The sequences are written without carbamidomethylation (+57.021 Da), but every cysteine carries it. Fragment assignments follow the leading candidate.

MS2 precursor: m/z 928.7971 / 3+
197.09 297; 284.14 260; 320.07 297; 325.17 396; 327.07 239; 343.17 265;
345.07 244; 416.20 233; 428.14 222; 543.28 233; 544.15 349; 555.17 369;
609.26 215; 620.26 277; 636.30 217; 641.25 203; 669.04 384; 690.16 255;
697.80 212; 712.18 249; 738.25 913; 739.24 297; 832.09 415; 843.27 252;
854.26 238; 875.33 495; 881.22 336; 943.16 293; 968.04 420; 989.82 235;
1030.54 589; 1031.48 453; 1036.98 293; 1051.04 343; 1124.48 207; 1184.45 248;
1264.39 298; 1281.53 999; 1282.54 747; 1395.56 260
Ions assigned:
641.25 y5
738.25 y6
1184.45 y10
1281.53 y11
697.80 y12++
343.17 b4
543.28 b6
1264.39 y11-NH3
325.17 b4-H2O
739.24 y6 isotope
1282.54 y11 isotope
Best match: GALTVTLYQDNDVIPGNFKPSDEYK
Match confidence: 0.90
PTMs: none
Theoretical neutral mass: 2783.3654 Da
Intensity explained: 35%
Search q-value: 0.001
Source protein: ATPase (AAA+ superfamily)-like (Tery_3115, Q10ZS6)
Position in protein: 860-884
Protein's organism: Trichodesmium erythraeum
Stretches of unproven order: G1-T4, V5-T6, L7-V13, G16-K19, S21-K25

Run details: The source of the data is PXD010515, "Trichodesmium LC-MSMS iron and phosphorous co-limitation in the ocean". The sample was prepared from Trichodesmium erythraeum IMS101. The digesting enzyme was trypsin. What were the spectra measured on? Orbitrap Fusion. Fragment tolerance: 0.5 m/z.